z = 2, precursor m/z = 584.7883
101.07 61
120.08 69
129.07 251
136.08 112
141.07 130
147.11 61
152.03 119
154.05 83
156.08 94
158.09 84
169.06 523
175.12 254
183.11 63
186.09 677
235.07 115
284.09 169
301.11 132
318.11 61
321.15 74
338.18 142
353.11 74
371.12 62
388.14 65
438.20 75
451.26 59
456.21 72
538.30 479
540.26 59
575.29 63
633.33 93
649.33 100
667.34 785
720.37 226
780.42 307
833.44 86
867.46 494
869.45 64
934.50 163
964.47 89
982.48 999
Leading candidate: SM(ox)TISPVFDR
How sure: 90%
Mods: oxidation on M2
Molecular formula: C50H81N13O17S
Calculated mass: 1167.5594 Da
Precursor mass error: +2.3 ppm
Bonds covered: 5 of 9
Peaks accounted for:
175.12,y1
633.33,y5
720.37,y6
833.44,y7
934.50,y8
235.07,b2
158.09,y1-NH3
318.11,b3-H2O
120.08,immonium F
Probably co-isolated: GQDSIESLYR (2+, m/z 584.29): b2 186.09, b3 301.11, y2 338.18, b4 388.14, y3 451.26, y4 538.30, y5 667.34, y6 780.42, y7 867.46, y8 982.48

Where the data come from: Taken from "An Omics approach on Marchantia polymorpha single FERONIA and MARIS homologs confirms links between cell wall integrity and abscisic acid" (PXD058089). This one is from Marchantia polymorpha. Conditions of this sample: run type: fraction series; material: thallus with rhizoids; pooled conditions: Tak-1, Tak-2, Mpfer-1, Mpmri-1; extract: strong cation exchange fractionation; fraction: SCX fraction 5. The peptides result from digestion with trypsin. For these measurements the instrument was Q Exactive Plus and fragmentation was done by HCD.